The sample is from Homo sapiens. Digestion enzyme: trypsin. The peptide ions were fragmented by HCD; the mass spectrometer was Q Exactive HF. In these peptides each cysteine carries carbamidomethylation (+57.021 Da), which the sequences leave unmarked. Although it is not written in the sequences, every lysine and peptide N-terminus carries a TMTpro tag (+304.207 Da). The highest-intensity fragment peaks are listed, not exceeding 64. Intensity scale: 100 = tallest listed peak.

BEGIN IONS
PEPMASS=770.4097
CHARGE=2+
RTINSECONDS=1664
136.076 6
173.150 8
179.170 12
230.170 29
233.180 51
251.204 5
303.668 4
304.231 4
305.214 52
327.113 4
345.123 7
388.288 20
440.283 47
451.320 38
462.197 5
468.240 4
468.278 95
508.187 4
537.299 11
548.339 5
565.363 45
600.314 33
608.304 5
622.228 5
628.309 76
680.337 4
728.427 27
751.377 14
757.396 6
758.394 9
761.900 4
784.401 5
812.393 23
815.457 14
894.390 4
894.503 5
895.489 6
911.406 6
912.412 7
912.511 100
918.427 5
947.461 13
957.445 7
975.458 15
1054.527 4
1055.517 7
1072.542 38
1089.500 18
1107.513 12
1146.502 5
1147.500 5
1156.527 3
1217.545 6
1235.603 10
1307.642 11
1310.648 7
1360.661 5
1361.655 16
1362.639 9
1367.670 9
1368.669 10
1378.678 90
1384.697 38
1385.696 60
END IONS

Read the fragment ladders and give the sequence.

The precursor at m/z 770.4097, charge 2+, has a neutral mass of 1538.805 Da.

y series | from C-terminus | start H2O + H+ (19.018):
y1 451.320: +432.302 = K(+304.21)
y2 565.363: +114.043 = N
y3 728.427: +163.064 = Y
y4 815.457: +87.030 = S
y5 912.511: +97.054 = P
y6 1072.542: +160.031 = C(+57.02)
Mass difference, last y ion to MH+: 467.27 = Y with the terminal +304.21

The b series goes from the N-terminus, and its starting value is a proton (1.007):
b1 468.278: +467.271 = Y with the terminal +304.21
b2 628.309: +160.031 = C(+57.02)
b4 812.393: +184.084 = a gap (could be P + S, in either order)
b5 975.458: +163.065 = Y
b6 1089.500: +114.042 = N
Whole peptide (MH+, less water) minus the last b ion: 432.30 = K(+304.21)

Matched to YCPSYNK, 1538.805 Da calc.

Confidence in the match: near certain, 99%
Peak identities: 136.076 [imm(Y)], 305.214 [cleaved tag], 327.113 [int(CPS-18)], 345.123 [int(CPS)], 440.283 [a1], 451.320 [y1], 462.197 [int(PSYN)], 468.278 [b1], 508.187 [int(CPSY)], 548.339 [y2-17], 565.363 [y2], 600.314 [a2], 628.309 [b2], 728.427 [y3], 761.900 [parent-17^2+], 784.401 [a4], 812.393 [b4], 815.457 [y4], 894.503 [y5-18], 895.489 [y5-17], 912.511 [y5], 947.461 [a5], 957.445 [b5-18], 975.458 [b5], 1054.527 [y6-18], 1055.517 [y6-17], 1072.542 [y6], 1089.500 [b6]